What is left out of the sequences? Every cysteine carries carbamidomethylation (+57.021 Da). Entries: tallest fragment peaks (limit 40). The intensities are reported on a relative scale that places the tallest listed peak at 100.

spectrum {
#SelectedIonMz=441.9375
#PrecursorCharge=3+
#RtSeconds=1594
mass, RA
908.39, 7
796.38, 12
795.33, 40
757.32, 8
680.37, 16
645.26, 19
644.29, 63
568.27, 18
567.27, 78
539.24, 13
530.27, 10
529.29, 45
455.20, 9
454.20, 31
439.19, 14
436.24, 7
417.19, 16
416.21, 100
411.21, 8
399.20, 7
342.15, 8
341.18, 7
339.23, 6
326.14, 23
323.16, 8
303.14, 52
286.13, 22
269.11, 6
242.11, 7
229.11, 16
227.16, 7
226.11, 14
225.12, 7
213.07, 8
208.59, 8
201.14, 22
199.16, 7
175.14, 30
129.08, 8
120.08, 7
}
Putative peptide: KPDLLLDIIQR (0.99)
Precursor error: -1.1 ppm
Intensity explained: 77%
Bond coverage: 9 of 10
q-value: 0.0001
Precursor neutral mass: 1322.791 Da
Residues whose order the peaks leave open: K1-P2
Ion assignments: 416.21 (y3) | 567.27 (b5) | 644.29 (y5) | 303.14 (y2) | 529.29 (y4) | 795.33 (b7) | 454.20 (b4) | 175.14 (y1) | 286.13 (y2-NH3) | 645.26 (y5 isotope) | 568.27 (b5 isotope) | 417.19 (y3 isotope) | 680.37 (b6) | 226.11 (b2) | 796.38 (b7 isotope) | 530.27 (y4 isotope) | 455.20 (b4 isotope) | 208.59 (y3^2+) | 757.32 (y6) | 341.18 (b3) | 399.20 (y3-NH3) | 908.39 (b8)

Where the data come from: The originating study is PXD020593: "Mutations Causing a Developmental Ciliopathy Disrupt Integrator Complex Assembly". The study covers Drosophila melanogaster and Homo sapiens. Sample details: strain: S2. Digestion was done with trypsin. For these measurements the instrument was Orbitrap Fusion. Expect fragment mass errors of up to 0.5 m/z.